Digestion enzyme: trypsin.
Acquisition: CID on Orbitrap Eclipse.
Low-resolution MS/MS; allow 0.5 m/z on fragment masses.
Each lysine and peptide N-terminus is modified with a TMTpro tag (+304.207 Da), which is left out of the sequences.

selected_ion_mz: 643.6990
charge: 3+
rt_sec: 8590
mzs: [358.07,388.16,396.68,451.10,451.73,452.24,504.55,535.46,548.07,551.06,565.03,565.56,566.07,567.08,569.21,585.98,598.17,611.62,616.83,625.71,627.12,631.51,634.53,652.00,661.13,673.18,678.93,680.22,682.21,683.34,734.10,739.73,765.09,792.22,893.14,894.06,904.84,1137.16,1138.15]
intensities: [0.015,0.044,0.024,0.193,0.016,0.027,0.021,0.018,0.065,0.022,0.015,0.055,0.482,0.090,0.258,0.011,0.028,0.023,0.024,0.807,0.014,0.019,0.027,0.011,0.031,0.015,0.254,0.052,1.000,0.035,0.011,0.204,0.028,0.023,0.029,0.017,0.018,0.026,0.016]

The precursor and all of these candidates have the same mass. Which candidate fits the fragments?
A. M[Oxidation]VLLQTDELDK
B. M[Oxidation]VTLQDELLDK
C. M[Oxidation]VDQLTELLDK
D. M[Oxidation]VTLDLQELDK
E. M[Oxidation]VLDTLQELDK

M[Oxidation]VTLQDELLDK, choice B. Matched b and y ions by option: 5 for A, 11 for B, 8 for C, 7 for D and 5 for E.

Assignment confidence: very strong, 99%
Labelled peaks: 396.68 y(4)²⁺ | 451.10 y(1) | 504.55 b(6)²⁺ | 548.07 y(2)-H2O | 551.06 b(2) | 566.07 y(2) | 567.08 y(2) isotope | 569.21 b(7)²⁺ | 616.83 b(8)-H2O²⁺ | 625.71 b(8)²⁺ | 661.13 y(3)-H2O | 682.21 b(9)²⁺ | 739.73 b(10)²⁺ or y(10)²⁺ | 765.09 b(4) | 792.22 y(4) | 893.14 b(5) | 894.06 b(5) isotope | 1137.16 b(7) | 1138.15 b(7) isotope